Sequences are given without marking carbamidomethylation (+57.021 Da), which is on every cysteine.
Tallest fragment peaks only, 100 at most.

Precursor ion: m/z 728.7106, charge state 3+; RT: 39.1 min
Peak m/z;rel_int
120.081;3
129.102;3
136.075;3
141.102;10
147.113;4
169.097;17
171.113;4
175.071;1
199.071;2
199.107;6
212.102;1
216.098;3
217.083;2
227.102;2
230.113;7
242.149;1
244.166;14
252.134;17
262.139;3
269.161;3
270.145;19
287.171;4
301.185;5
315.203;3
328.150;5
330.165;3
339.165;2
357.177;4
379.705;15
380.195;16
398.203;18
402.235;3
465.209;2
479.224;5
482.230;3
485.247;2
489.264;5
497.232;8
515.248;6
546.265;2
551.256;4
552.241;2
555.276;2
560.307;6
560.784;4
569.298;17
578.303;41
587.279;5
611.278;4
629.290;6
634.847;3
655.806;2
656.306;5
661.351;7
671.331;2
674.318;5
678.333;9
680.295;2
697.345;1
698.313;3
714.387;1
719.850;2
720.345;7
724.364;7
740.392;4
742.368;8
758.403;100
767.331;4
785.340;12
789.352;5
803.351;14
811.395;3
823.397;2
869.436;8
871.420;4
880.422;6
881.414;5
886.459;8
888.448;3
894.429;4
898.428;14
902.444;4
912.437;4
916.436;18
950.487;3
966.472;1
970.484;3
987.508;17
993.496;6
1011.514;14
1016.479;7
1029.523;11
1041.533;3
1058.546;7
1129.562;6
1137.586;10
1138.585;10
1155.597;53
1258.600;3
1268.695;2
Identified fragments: 147.113 [y1], 244.166 [y2], 315.203 [y3], 402.235 [y4], 489.264 [y5], 560.307 [y6], 661.351 [y7], 758.403 [y8], 379.705 [y8^2], 886.459 [y9], 987.508 [y10], 1058.546 [y11], 1155.597 [y12], 578.303 [y12^2], 1268.695 [y13], 634.847 [y13^2], 175.071 [b2], 587.279 [b8], 674.318 [b9], 803.351 [b10], 916.436 [b11], 1029.523 [b12], 129.102 [y1-H2O], 740.392 [y8-H2O], 869.436 [y9-NH3], 970.484 [y10-NH3], 485.247 [y10-H2O^2], 1041.533 [y11-NH3], 1137.586 [y12-H2O], 1138.585 [y12-NH3], 569.298 [y12-H2O^2], 270.145 [b3-H2O], 656.306 [b9-H2O], 785.340 [b10-H2O], 898.428 [b11-H2O], 1011.514 [b12-H2O], 888.448 [a11], 141.102 [internal PA-CO], 169.097 [internal PA], 171.113 [internal LG], 199.071 [internal SE-H2O], 199.107 [internal PT], 212.102 [internal TQ-H2O], 216.098 [internal GAS], 217.083 [internal SE], 230.113 [internal TQ], 330.165 [internal SEL], 357.177 [internal PTAS], 398.203 [internal PATQ], 515.248 [internal PTASSA]
Plausible peptides:
1. SSLGGGGASELLPATQPTASSAPK (almost certain, 99%)
PTMs: none
Theoretical neutral mass: 2183.1070 Da
Precursor error: +1.4 ppm
Measured neutral mass: 2183.110 Da
Residues whose order the peaks leave open: L3-A8

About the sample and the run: Organism(s): Homo sapiens. Fragmentation mode: HCD.